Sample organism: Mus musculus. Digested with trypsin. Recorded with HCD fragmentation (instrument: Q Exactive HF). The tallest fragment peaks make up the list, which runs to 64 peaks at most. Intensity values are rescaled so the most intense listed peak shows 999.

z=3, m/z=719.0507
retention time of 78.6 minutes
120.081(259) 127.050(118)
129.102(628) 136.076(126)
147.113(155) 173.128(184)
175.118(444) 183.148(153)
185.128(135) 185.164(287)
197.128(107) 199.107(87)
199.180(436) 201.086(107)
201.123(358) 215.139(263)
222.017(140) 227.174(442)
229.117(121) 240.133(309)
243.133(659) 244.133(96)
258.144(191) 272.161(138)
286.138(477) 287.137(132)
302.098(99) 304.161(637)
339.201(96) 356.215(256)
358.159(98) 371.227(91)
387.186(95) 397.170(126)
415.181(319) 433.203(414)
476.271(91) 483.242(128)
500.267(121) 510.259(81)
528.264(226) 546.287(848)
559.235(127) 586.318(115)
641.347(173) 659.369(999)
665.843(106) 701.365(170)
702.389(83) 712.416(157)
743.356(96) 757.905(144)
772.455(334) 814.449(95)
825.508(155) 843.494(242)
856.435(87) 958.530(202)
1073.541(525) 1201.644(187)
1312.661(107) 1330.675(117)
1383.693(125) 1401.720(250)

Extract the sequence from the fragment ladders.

Precursor neutral mass is 2154.130 Da (m/z 719.0507, charge state 3+).

Reading from the C-terminal end, the y series starts at water plus a proton (19.018):
y1 175.118: +156.100 = R
y2 304.161: +129.043 = E
y3 433.203: +129.042 = E
y4 546.287: +113.084 = L/I
y5 659.369: +113.082 = L/I
y6 772.455: +113.086 = L/I
y7 843.494: +71.039 = A
y9 1073.541: +230.047 = maybe D + D
y10 1201.644: +128.103 = K
y11 1330.675: +129.031 = E
y12 1401.720: +71.045 = A
Interval from the last y ion to the full peptide (MH+): 753.42 = a stretch of undetermined residues

b ladder, read from the N-terminal end, beginning with a proton (1.007):
b(n) 286.138: +285.131 = maybe E + R, or V + W; order not shown
b(n) 415.181: +129.043 = E
b(n) 528.264: +113.083 = L/I
b(n) 641.347: +113.083 = L/I
b(n) 1312.661: +671.314 = a stretch of undetermined residues
b(n) 1383.693: +71.032 = A

b 641.347 plus y 1401.720 differs from the neutral mass plus two protons by 113.08 = L/I

From these steps alone: {285.131}ELLLAEK{230.047}ALLLEER. Mass does not tell L from I, so L stands for either.

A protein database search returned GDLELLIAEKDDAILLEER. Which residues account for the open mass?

The gap of 285.131 is GDL, calculated 285.132.
The gap of 230.047 is DD, calculated 230.054.
Its calculated mass is 2154.142 Da, and the precursor gives 2154.130.

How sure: very high
Ion assignments: 175.118 -> y1+; 185.128 -> internal IA; 199.180 -> internal LL-CO; 201.086 -> internal AE; 201.123 -> internal DL-CO; 215.139 -> internal LE-CO; 227.174 -> internal LL; 229.117 -> internal DL; 243.133 -> internal LE; 258.144 -> a3+; 286.138 -> b3+; 287.137 -> y2-NH3+; 302.098 -> internal DDA; 304.161 -> y2+; 356.215 -> internal LEL; 358.159 -> internal DLE; 387.186 -> a4+; 397.170 -> b4-H2O+; 415.181 -> b4+; 433.203 -> y3+; 500.267 -> a5+; 510.259 -> b5-H2O+; 528.264 -> b5+; 546.287 -> y4+; 641.347 -> b6+; 659.369 -> y5+; 665.843 -> y11++; 701.365 -> y12++; 757.905 -> y13++; 772.455 -> y6+; 814.449 -> y14++; 843.494 -> y7+; 1073.541 -> y9+; 1201.644 -> y10+; 1312.661 -> b12+; 1330.675 -> y11+; 1383.693 -> b13+; 1401.720 -> y12+